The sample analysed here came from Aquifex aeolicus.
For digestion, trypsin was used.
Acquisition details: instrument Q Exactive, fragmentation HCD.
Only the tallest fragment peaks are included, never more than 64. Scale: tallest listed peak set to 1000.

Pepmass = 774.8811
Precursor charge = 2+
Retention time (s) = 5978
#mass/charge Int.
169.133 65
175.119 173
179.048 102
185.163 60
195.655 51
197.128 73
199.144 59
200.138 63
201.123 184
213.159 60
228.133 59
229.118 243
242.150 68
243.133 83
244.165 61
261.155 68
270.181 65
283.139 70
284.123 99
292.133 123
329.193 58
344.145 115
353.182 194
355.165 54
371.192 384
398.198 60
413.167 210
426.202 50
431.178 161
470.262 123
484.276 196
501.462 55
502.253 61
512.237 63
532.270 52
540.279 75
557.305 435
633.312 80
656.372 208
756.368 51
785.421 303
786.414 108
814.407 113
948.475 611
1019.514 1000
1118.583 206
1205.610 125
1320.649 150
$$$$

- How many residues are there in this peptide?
  It has 14 residues.

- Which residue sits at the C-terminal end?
  The residue is arginine (R).

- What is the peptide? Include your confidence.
  VEDSVAYEVPLGDR
Confidence: firm
Not ruled out: none

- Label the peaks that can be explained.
  1019.51 y9, 948.48 y8, 557.31 y5, 785.42 y7, 229.12 b2, 413.17 b4-H2O, 656.37 y6, 1118.58 y10, 201.12 a2, 175.12 y1, 431.18 b4, 1320.65 y12, 1205.61 y11, 344.15 b3, 540.28 y5-NH3, 197.13 internal-VP, 169.13 internal-VP-CO, 512.24 b5-H2O

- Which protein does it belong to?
  Reverse gyrase 2 (rgy2, O67226), residues 613 to 626.

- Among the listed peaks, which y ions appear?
  y1, y5, y6, y7, y8, y9, y10, y11 and y12.

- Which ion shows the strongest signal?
  m/z 1019.514 = y9; the last 9 residues (AYEVPLGDR), charge 1+.